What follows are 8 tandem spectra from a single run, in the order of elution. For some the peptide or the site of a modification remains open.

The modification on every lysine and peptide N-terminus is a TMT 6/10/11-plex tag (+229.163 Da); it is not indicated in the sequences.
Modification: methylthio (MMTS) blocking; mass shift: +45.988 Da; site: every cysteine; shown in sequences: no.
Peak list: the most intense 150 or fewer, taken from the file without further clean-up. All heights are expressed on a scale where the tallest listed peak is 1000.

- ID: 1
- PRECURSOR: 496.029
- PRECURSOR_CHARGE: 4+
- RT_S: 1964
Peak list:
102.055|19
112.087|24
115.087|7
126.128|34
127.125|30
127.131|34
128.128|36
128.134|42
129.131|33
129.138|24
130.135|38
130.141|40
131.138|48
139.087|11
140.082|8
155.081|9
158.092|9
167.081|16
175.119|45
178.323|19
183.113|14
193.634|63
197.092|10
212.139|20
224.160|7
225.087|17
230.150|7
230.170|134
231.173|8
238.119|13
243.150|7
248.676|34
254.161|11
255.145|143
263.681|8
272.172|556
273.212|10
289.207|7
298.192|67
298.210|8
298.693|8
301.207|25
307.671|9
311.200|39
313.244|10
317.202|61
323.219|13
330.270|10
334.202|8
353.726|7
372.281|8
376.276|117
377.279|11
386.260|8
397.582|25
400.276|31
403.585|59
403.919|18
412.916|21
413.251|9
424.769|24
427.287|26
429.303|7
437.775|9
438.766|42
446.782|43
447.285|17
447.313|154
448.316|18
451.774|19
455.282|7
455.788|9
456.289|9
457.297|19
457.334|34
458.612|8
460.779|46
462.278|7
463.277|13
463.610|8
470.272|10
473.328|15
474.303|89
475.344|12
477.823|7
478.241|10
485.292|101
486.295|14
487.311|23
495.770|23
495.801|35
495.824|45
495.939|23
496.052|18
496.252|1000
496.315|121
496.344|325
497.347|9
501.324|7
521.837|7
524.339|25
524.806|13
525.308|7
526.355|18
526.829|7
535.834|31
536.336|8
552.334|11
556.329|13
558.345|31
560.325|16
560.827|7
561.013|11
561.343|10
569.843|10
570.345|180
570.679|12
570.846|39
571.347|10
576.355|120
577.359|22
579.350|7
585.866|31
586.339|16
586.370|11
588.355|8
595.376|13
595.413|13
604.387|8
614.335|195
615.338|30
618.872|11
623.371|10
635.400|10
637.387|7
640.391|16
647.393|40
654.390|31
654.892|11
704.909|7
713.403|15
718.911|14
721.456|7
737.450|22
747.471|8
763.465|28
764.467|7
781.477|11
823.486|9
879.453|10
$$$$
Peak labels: 614.335 -> b4 | 570.345 -> b7-H3PO4++ | 447.313 -> y2 | 230.170 -> intact tag | 576.355 -> y3 | 376.276 -> y1 | 485.292 -> b3 | 317.202 -> b1 | 131.138 -> reporter | 128.134 -> reporter | 130.141 -> reporter | 647.393 -> y4 | 570.846 -> b7-H3PO4++ 13C | 130.135 -> reporter | 128.128 -> reporter | 126.128 -> reporter | 127.131 -> reporter | 129.131 -> reporter | 654.390 -> b9-H3PO4++ | 558.345 -> y3-H2O | 585.866 -> y7-H3PO4++ | 535.834 -> b6++ | 127.125 -> reporter | 615.338 -> b4 13C | 129.138 -> reporter | 577.359 -> y3 13C | 102.055 -> imm E | 457.297 -> a3 | 448.316 -> y2 13C | 586.339 -> a4 | 713.403 -> b5 | 486.295 -> b3 13C | 718.911 -> b10-H3PO4++ | 618.872 -> b8-H3PO4++ | 654.892 -> b9-H3PO4++ 13C | 377.279 -> y1 13C | 586.370 -> y7-H3PO4++ 13C | 571.347 -> b7-H3PO4++ 13C2 | 635.400 -> y8-H3PO4++ | 536.336 -> b6++ 13C | 386.260 -> a2 | 231.173 -> intact tag 13C | 289.207 -> a1 | 224.160 -> y2++ | 429.303 -> y2-H2O | 526.829 -> b6-H2O++
Matches: {"SPAEVKS[+79.9663]PAEAK": "99%"}

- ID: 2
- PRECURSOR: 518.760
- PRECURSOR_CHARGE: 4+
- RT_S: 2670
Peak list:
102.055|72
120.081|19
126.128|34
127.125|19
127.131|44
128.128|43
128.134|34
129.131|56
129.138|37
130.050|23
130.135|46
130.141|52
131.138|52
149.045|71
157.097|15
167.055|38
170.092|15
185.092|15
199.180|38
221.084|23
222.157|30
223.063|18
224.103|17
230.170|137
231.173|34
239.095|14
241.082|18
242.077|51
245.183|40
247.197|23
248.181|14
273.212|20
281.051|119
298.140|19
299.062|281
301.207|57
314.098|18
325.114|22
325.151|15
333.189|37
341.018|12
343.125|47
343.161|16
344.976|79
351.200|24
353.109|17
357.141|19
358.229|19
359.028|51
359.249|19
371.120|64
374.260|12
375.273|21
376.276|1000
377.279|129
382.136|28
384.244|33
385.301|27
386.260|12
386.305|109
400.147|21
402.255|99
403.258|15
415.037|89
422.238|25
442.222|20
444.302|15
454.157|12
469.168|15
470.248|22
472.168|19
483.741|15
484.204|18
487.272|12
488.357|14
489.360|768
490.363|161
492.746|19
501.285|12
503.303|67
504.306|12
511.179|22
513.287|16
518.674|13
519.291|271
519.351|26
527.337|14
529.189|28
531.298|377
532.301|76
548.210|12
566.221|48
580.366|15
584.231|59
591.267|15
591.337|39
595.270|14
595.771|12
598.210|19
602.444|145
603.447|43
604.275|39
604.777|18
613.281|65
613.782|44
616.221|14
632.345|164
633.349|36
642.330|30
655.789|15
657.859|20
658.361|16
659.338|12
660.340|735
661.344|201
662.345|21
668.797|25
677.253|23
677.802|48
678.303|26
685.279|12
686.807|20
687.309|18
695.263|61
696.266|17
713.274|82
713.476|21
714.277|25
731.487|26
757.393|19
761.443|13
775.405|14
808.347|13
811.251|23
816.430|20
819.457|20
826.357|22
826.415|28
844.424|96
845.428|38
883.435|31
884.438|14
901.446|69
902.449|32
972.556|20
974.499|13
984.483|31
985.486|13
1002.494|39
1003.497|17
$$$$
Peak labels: 376.276 -> y1 | 489.360 -> y2 | 660.340 -> b4 | 531.298 -> b3 | 661.344 -> b4 13C | 632.345 -> a4 | 490.363 -> y2 13C | 602.444 -> y3 | 230.170 -> intact tag | 377.279 -> y1 13C | 402.255 -> b2 | 844.424 -> b6 | 532.301 -> b3 13C | 102.055 -> imm E | 901.446 -> b7 | 503.303 -> a3 | 301.207 -> b1 | 129.131 -> reporter | 131.138 -> reporter | 130.141 -> reporter | 130.135 -> reporter | 127.131 -> reporter | 603.447 -> y3 13C | 128.128 -> reporter | 245.183 -> y2++ | 1002.494 -> b8 | 845.428 -> b6 13C | 129.138 -> reporter | 633.349 -> a4 13C | 128.134 -> reporter | 126.128 -> reporter | 231.173 -> intact tag 13C | 384.244 -> b2-H2O | 902.449 -> b7 13C | 883.435 -> b7-H2O | 984.483 -> b8-H2O | 642.330 -> b4-H2O | 826.415 -> b6-H2O | 731.487 -> y4 | 662.345 -> b4 13C2 | 713.476 -> y4-H2O | 657.859 -> y11-H3PO4++ | 273.212 -> a1 | 816.430 -> a6 | 972.556 -> y7-H3PO4 | 359.249 -> y1-NH3 | 757.393 -> b5 | 127.125 -> reporter | 1003.497 -> b8 13C | 343.161 -> int PSGT | 513.287 -> b3-H2O | 658.361 -> y11-H3PO4++ 13C | 403.258 -> b2 13C | 185.092 -> int PS | 157.097 -> int PS-CO | 884.438 -> b7-H2O 13C | 974.499 -> a8 | 985.486 -> b8-H2O 13C | 374.260 -> a2 | 504.306 -> a3 13C
Matches: {"ATEEPSGTGS[+79.9663]DELIK": "85%", "ATEEPSGT[+79.9663]GSDELIK": "10%"}
Localization is not certain.

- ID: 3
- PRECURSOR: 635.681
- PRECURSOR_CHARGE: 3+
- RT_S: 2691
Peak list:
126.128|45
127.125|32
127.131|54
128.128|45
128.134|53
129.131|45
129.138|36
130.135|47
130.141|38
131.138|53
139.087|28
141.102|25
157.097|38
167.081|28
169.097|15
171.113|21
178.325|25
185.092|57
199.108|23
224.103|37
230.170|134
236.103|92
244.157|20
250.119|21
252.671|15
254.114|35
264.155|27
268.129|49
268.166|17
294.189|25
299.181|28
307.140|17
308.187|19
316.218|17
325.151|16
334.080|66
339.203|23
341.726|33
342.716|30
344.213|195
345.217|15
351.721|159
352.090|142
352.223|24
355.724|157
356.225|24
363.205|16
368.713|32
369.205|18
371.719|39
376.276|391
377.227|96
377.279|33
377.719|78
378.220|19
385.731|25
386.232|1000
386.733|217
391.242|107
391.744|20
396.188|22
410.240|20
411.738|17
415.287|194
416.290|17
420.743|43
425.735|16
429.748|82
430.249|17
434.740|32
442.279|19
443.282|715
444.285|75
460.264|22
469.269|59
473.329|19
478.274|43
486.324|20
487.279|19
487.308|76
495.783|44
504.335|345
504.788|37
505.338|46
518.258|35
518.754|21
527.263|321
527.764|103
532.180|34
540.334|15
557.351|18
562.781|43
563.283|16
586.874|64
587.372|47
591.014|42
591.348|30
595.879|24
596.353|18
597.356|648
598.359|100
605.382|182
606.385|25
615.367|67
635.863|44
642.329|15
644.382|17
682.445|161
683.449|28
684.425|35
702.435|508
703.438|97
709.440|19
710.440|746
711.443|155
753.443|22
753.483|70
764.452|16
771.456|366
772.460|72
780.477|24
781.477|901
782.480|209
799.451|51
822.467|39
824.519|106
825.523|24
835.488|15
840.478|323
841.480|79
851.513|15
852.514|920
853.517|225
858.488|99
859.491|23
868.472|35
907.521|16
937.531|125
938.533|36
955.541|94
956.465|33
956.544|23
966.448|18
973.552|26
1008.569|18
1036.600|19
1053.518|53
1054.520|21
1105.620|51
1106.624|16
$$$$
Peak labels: 386.232 -> y5-H3PO4++ | 852.514 -> b7 | 781.477 -> b6 | 710.440 -> b5 | 443.282 -> b2 | 597.356 -> b4 | 702.435 -> y4 | 376.276 -> y1 | 771.456 -> y5-H3PO4 | 504.335 -> y2 | 527.263 -> y7++ | 853.517 -> b7 13C | 386.733 -> y5-H3PO4++ 13C | 782.480 -> b6 13C | 344.213 -> b1 | 415.287 -> a2 | 605.382 -> y3 | 682.445 -> a5 | 351.721 -> y4++ | 711.443 -> b5 13C | 352.090 -> int PSS[+79.9663] | 230.170 -> intact tag | 824.519 -> a7 | 527.764 -> y7++ 13C | 598.359 -> b4 13C | 858.488 -> y6-H3PO4 | 703.438 -> y4 13C | 955.541 -> y7-H3PO4 | 429.748 -> y6-H3PO4++ | 487.308 -> y2-NH3 | 444.285 -> b2 13C | 772.460 -> y5-H3PO4 13C | 753.483 -> a6 | 334.080 -> int PSS[+79.9663]-H2O | 185.092 -> int PS | 127.131 -> reporter | 131.138 -> reporter | 1053.518 -> y7 | 128.134 -> reporter | 1105.620 -> b10-H3PO4 | 587.372 -> y3-H2O | 130.135 -> reporter | 505.338 -> y2 13C | 128.128 -> reporter | 126.128 -> reporter | 129.131 -> reporter | 478.274 -> y7-H3PO4++ | 562.781 -> y8++ | 157.097 -> int PS-CO | 130.141 -> reporter | 129.138 -> reporter | 518.258 -> y7-H2O++ | 684.425 -> y4-H2O | 956.465 -> y6 | 377.279 -> y1 13C | 127.125 -> reporter | 342.716 -> y4-H2O++ | 167.081 -> int PS-H2O | 683.449 -> a5 13C | 606.385 -> y3 13C | 294.189 -> y3-H2O++ | 141.102 -> int AP-CO | 352.223 -> y4++ 13C | 825.523 -> a7 13C | 956.544 -> y7-H3PO4 13C | 859.491 -> y6-H3PO4 13C | 199.108 -> int PT | 339.203 -> int PGLA | 171.113 -> int GL | 1054.520 -> y7 13C | 518.754 -> y7-H2O++ 13C | 410.240 -> int PGLAA | 486.324 -> y2-H2O | 244.157 -> y2-NH3++ | 1036.600 -> b9 | 416.290 -> a2 13C | 316.218 -> a1 | 430.249 -> y6-H3PO4++ 13C | 268.166 -> int PGL | 764.452 -> b6-NH3 | 563.283 -> y8++ 13C | 1106.624 -> b10-H3PO4 13C | 169.097 -> int AP | 252.671 -> y2++ | 345.217 -> b1 13C | 540.334 -> b3 | 835.488 -> b7-NH3
Matches: {"NVPGLAAPSS[+79.9663]PTQK": "99%"}

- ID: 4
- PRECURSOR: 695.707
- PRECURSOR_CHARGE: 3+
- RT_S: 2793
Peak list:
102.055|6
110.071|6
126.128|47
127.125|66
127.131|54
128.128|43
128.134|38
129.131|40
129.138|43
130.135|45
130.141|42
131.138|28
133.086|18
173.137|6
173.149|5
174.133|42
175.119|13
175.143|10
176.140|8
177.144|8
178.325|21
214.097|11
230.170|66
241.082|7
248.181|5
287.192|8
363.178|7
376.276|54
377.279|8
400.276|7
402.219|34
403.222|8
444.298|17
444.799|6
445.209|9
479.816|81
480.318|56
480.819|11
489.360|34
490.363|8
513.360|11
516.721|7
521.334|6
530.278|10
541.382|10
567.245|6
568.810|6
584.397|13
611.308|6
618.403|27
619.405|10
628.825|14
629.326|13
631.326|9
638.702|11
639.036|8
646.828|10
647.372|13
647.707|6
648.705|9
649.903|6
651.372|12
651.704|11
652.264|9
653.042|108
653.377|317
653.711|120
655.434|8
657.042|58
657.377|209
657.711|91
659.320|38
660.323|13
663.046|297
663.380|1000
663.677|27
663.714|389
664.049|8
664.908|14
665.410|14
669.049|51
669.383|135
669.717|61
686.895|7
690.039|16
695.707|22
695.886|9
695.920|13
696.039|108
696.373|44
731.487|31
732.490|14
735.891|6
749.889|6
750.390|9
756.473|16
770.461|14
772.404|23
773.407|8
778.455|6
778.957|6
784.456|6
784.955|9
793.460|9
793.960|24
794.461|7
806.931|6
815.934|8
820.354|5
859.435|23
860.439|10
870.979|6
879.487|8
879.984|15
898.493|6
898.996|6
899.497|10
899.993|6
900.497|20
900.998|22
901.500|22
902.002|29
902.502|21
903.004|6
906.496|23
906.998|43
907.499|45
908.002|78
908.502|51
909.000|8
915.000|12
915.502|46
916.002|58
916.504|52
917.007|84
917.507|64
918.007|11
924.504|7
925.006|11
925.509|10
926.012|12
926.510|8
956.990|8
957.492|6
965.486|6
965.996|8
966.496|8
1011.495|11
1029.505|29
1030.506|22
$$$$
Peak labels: 663.046 -> parent-H3PO4+++ | 479.816 -> y6++ | 230.170 -> intact tag | 127.125 -> reporter | 480.318 -> y6++ 13C | 127.131 -> reporter | 376.276 -> y1 | 126.128 -> reporter | 130.135 -> reporter | 128.128 -> reporter | 129.138 -> reporter | 130.141 -> reporter | 129.131 -> reporter | 128.134 -> reporter | 659.320 -> b4 | 402.219 -> b2 | 489.360 -> y2 | 731.487 -> y4 | 1029.505 -> b8-H3PO4 | 131.138 -> reporter | 618.403 -> y3 | 772.404 -> b5 | 859.435 -> b6 | 695.707 -> parent+++ | 1030.506 -> b8-H3PO4 13C | 444.298 -> y5++ | 665.410 -> y10-H3PO4++ 13C | 732.490 -> y4 13C | 628.825 -> b10-H3PO4++ | 664.908 -> y10-H3PO4++ | 629.326 -> b10-H3PO4++ 13C | 660.323 -> b4 13C | 480.819 -> y6++ 13C2 | 530.278 -> b3 | 619.405 -> y3 13C | 860.439 -> b6 13C | 793.460 -> y12-H3PO4++ | 750.390 -> b12-H3PO4++ 13C | 631.326 -> a4 | 377.279 -> y1 13C | 773.407 -> b5 13C | 403.222 -> b2 13C | 287.192 -> b1 | 490.363 -> y2 13C | 102.055 -> imm E | 749.889 -> b12-H3PO4++ | 444.799 -> y5++ 13C | 521.334 -> y7-H2O++
Matches: {"GDQELSS[+79.9663]TARLEIK": "55%", "GDQELSST[+79.9663]ARLEIK": "35%", "GDQELS[+79.9663]STARLEIK": "5%"}
Localization is not certain.

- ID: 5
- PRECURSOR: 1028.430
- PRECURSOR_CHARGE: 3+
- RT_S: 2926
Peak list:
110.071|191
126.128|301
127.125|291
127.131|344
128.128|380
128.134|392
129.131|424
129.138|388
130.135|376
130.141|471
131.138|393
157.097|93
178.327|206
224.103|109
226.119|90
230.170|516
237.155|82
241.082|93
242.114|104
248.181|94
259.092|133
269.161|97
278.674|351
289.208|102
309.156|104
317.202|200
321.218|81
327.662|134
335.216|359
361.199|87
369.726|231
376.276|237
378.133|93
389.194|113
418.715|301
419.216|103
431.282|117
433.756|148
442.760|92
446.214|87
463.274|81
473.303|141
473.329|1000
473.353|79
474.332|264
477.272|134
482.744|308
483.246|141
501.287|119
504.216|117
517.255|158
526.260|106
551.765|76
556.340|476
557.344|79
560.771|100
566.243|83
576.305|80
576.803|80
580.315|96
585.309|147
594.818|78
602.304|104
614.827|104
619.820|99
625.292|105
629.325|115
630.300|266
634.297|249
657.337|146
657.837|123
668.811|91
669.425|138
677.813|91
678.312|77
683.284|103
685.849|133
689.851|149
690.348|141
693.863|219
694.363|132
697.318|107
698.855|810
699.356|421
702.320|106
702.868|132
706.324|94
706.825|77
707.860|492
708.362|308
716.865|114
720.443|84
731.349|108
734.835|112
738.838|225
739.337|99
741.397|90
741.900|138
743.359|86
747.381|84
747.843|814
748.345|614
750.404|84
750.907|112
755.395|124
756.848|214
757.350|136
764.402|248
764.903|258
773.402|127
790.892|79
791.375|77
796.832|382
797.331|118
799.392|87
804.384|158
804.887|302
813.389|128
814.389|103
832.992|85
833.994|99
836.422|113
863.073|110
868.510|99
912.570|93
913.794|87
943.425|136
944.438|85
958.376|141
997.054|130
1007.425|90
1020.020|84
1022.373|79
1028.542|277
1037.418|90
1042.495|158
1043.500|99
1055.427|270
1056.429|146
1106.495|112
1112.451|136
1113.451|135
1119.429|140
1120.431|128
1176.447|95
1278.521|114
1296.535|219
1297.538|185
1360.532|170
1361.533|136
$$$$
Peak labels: 230.170 -> intact tag | 556.340 -> b3-H3PO4 | 130.141 -> reporter | 129.131 -> reporter | 131.138 -> reporter | 128.134 -> reporter | 129.138 -> reporter | 796.832 -> b12-H2O++ | 128.128 -> reporter | 130.135 -> reporter | 335.216 -> b4-H3PO4++ | 278.674 -> b3-H3PO4++ | 127.131 -> reporter | 482.744 -> b6-H3PO4++ | 126.128 -> reporter | 418.715 -> b5-H3PO4++ | 127.125 -> reporter | 1055.427 -> y10-CH4SO | 634.297 -> b9-H3PO4++ | 1296.535 -> y13-CH4SO | 756.848 -> b12-H3PO4++ | 317.202 -> b1 | 110.071 -> imm H | 1297.538 -> y13-CH4SO 13C | 1360.532 -> y13 | 1056.429 -> y10-CH4SO 13C | 473.303 -> b2 | 483.246 -> b6-H3PO4++ 13C | 958.376 -> y9-CH4SO | 1119.429 -> y10 | 669.425 -> b4-H3PO4 | 1112.451 -> y11-CH4SO | 1361.533 -> y13 13C | 757.350 -> b12-H3PO4++ 13C | 1113.451 -> y11-CH4SO 13C | 327.662 -> b3++ | 813.389 -> b13-H3PO4++ | 1120.431 -> y10 13C | 797.331 -> b12-H2O++ 13C | 389.194 -> int PPGH | 836.422 -> b5-H3PO4 | 224.103 -> int PSG-H2O | 526.260 -> b7-H3PO4++ | 309.156 -> int GPPG | 242.114 -> int PSG | 683.284 -> b9++ | 419.216 -> b5-H3PO4++ 13C | 289.208 -> a1 | 1176.447 -> y11 | 706.324 -> b11-H3PO4++ | 378.133 -> int TM[+15.9949]E | 677.813 -> b10-H3PO4++ | 566.243 -> b7-H2O++ | 237.155 -> b2++ | 1022.373 -> y9 | 557.344 -> b3-H3PO4 13C | 706.825 -> b11-H3PO4++ 13C | 678.312 -> b10-H3PO4++ 13C
Matches: {"SRT[+79.9663]LS[+79.9663]QSSESGTLPSGPPGHTM[+15.9949]EVSC": "95%"}

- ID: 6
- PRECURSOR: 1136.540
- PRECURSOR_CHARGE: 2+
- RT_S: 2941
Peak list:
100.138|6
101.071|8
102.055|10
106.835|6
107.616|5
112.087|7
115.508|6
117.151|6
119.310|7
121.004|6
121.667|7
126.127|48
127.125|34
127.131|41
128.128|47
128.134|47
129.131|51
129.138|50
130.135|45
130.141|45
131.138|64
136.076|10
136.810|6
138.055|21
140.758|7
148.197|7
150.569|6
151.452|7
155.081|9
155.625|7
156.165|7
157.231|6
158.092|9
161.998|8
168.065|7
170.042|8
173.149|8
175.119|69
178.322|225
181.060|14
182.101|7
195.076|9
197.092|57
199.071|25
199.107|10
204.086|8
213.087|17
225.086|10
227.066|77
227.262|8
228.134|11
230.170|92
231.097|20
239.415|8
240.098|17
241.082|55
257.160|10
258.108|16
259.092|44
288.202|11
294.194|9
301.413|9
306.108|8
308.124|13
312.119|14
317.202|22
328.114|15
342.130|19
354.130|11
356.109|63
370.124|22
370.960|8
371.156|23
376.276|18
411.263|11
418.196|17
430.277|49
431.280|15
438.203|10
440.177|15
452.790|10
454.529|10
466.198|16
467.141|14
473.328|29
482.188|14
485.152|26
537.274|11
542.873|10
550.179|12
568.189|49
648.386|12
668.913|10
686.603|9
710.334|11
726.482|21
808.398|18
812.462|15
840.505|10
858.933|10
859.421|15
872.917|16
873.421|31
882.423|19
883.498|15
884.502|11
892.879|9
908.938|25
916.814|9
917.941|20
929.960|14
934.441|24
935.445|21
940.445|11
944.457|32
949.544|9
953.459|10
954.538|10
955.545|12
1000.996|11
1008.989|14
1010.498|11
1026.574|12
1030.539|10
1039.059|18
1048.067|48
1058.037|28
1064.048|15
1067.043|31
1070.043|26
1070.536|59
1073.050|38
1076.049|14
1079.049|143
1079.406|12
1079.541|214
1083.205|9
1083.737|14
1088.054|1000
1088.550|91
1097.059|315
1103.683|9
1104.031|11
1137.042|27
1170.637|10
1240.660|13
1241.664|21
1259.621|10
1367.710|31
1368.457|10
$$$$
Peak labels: 230.170 -> intact tag | 175.119 -> y1 | 131.138 -> reporter | 129.131 -> reporter | 129.138 -> reporter | 430.277 -> y4 | 126.127 -> reporter | 128.128 -> reporter | 128.134 -> reporter | 130.135 -> reporter | 130.141 -> reporter | 127.131 -> reporter | 127.125 -> reporter | 873.421 -> b17-H3PO4++ 13C | 934.441 -> b7-H3PO4 | 317.202 -> b1 | 935.445 -> b7-H3PO4 13C | 808.398 -> b5 | 872.917 -> b17-H3PO4++ | 466.198 -> b2 | 812.462 -> y8 | 431.280 -> y4 13C | 883.498 -> y9 | 1240.660 -> y14 | 537.274 -> a3 | 288.202 -> y2 | 710.334 -> b14-H3PO4++ | 884.502 -> y9 13C | 102.055 -> imm E | 954.538 -> y10 | 438.203 -> a2 | 158.092 -> y1-NH3 | 112.087 -> imm R-NH3
Matches: {"SCVSRGS[+79.9663]AGSAAAGPVEAAIR": "65%", "SCVS[+79.9663]RGSAGSAAAGPVEAAIR": "20%"}
Localization is not certain.

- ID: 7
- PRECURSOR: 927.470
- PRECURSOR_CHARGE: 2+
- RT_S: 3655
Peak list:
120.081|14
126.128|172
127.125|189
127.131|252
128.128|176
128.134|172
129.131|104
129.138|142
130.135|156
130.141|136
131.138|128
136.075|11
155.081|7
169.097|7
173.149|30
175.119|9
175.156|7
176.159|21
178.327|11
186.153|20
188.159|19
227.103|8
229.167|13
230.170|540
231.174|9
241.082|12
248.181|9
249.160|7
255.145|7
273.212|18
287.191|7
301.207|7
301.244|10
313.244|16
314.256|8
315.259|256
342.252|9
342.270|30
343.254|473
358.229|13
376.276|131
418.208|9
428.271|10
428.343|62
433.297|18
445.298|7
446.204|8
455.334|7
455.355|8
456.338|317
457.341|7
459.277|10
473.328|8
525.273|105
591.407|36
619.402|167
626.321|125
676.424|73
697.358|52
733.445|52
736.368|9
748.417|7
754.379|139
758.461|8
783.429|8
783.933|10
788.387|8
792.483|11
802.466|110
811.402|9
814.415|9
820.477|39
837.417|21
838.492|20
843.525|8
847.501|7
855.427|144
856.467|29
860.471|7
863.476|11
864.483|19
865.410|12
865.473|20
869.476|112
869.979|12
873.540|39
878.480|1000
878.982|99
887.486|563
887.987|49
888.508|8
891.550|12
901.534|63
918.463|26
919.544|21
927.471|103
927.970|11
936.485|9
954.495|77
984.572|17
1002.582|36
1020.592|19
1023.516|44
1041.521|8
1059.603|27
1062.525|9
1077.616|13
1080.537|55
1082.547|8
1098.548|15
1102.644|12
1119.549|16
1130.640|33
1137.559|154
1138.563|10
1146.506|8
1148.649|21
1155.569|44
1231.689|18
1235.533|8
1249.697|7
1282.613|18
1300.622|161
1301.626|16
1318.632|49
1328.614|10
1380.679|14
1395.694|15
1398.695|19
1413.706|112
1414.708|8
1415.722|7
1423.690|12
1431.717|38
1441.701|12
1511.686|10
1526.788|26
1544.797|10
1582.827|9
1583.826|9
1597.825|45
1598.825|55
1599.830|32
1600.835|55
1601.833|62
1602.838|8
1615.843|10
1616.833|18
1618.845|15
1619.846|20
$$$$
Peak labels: 878.480 -> parent-H3PO4++ | 230.170 -> intact tag | 343.254 -> b1 | 456.338 -> b2 | 315.259 -> a1 | 127.131 -> reporter | 127.125 -> reporter | 128.128 -> reporter | 128.134 -> reporter | 126.128 -> reporter | 619.402 -> b3 | 1300.622 -> y11-H3PO4 | 130.135 -> reporter | 1137.559 -> y10-H3PO4 | 855.427 -> y6 | 129.138 -> reporter | 754.379 -> y5 | 130.141 -> reporter | 376.276 -> y1 | 131.138 -> reporter | 626.321 -> y3 | 1413.706 -> y12-H3PO4 | 802.466 -> b6-H3PO4 | 525.273 -> y2 | 129.131 -> reporter | 927.471 -> parent++ | 878.982 -> parent-H3PO4++ 13C | 954.495 -> y7 | 676.424 -> b4 | 901.534 -> b7-H3PO4 | 428.343 -> a2 | 1080.537 -> y9-H3PO4 | 733.445 -> b5 | 697.358 -> y4 | 1023.516 -> y8-H3PO4 | 591.407 -> a3 | 1002.582 -> b8-H3PO4 | 1130.640 -> b10-H3PO4 | 1059.603 -> b9-H3PO4 | 918.463 -> parent-H2O++ | 837.417 -> y6-H2O | 1231.689 -> b11-H3PO4 | 1301.626 -> y11-H3PO4 13C | 1380.679 -> b12-H3PO4 | 136.075 -> imm Y | 927.970 -> parent++ 13C | 1138.563 -> y10-H3PO4 13C | 1511.686 -> y12 | 231.174 -> intact tag 13C | 936.485 -> y7-H2O | 736.368 -> y5-H2O | 1414.708 -> y12-H3PO4 13C | 1235.533 -> y10 | 1082.547 -> b8-H2O | 457.341 -> b2 13C | 1415.722 -> y12-H3PO4 13C2
Matches: {"IIYGGS[+79.9663]VTGATCK": "98%"}

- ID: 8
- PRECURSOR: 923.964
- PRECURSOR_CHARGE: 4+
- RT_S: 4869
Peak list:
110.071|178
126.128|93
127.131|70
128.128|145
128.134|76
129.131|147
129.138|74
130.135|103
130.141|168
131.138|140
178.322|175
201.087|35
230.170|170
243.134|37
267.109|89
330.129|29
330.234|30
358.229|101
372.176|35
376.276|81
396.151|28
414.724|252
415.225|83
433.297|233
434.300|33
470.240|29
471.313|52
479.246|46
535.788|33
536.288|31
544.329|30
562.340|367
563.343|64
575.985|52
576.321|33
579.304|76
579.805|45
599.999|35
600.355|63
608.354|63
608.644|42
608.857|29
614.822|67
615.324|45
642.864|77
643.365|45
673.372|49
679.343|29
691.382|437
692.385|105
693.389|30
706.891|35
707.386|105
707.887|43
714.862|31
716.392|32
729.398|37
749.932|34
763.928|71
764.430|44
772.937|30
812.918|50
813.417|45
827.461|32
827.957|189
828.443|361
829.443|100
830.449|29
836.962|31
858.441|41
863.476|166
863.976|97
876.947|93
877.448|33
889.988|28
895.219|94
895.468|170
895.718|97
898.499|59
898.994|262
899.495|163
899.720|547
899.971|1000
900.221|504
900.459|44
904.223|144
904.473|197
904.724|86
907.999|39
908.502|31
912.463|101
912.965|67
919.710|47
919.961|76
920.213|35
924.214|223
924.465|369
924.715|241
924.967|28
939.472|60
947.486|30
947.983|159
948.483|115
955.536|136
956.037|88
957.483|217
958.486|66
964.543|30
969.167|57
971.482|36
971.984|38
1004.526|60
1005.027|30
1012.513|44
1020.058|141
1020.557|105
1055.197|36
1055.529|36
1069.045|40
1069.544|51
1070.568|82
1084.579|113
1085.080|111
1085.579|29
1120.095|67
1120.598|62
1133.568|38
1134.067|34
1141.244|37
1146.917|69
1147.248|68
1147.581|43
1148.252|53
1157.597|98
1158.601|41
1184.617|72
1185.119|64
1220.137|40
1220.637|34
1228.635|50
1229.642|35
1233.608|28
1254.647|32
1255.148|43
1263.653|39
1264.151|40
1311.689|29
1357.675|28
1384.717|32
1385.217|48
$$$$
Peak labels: 691.382 -> y4 | 562.340 -> y3 | 828.443 -> y5 | 414.724 -> y5++ | 433.297 -> y2 | 957.483 -> y6 | 110.071 -> imm H | 230.170 -> intact tag | 130.141 -> reporter | 129.131 -> reporter | 128.128 -> reporter | 131.138 -> reporter | 692.385 -> y4 13C | 130.135 -> reporter | 358.229 -> b1 | 829.443 -> y5 13C | 1157.597 -> y8 | 126.128 -> reporter | 415.225 -> y5++ 13C | 1070.568 -> y7 | 376.276 -> y1 | 128.134 -> reporter | 579.304 -> y8++ | 919.961 -> parent-NH3++++ 13C | 129.138 -> reporter | 127.131 -> reporter | 614.822 -> y9++ | 958.486 -> y6 13C | 563.343 -> y3 13C | 600.355 -> b3 | 939.472 -> y6-H2O | 898.499 -> b12-H3PO4++ | 471.313 -> b2 | 1228.635 -> y9 | 673.372 -> y4-H2O | 919.710 -> parent-NH3++++ | 479.246 -> y6++ | 579.805 -> y8++ 13C | 615.324 -> y9++ 13C | 1158.601 -> y8 13C | 971.984 -> y16++ 13C | 971.482 -> y16++ | 372.176 -> int LEE | 920.213 -> parent-NH3++++ 13C2 | 1229.642 -> y9 13C | 706.891 -> b8-H3PO4++ | 535.788 -> y7++ | 434.300 -> y2 13C | 827.461 -> b10-H3PO4++ | 536.288 -> y7++ 13C | 714.862 -> y11++ | 693.389 -> y4 13C2 | 947.486 -> b12++ | 544.329 -> y3-H2O | 330.234 -> a1 | 330.129 -> int EEA | 679.343 -> y10++ | 830.449 -> y5 13C2 | 470.240 -> y6-H2O++ | 396.151 -> int EHE | 1357.675 -> y10
Matches: {"QIEQEKS[+79.9663]ELQAALEEAEASLEHEEGK": "90%"}

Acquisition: The origin of the sample is Mus musculus. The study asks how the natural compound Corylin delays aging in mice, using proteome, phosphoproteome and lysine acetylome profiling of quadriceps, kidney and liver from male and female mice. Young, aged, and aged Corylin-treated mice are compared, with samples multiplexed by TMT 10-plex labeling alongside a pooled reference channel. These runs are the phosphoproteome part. The sample: strain: C57BL/6J; material: quadriceps muscle; extract: TiO2 phosphopeptide enrichment (acetyl-lysine flow-through); sex: male; mixed groups: young, aged, aged + Corylin, pooled reference. Digest: trypsin. Acquisition was done on Orbitrap Fusion Lumos.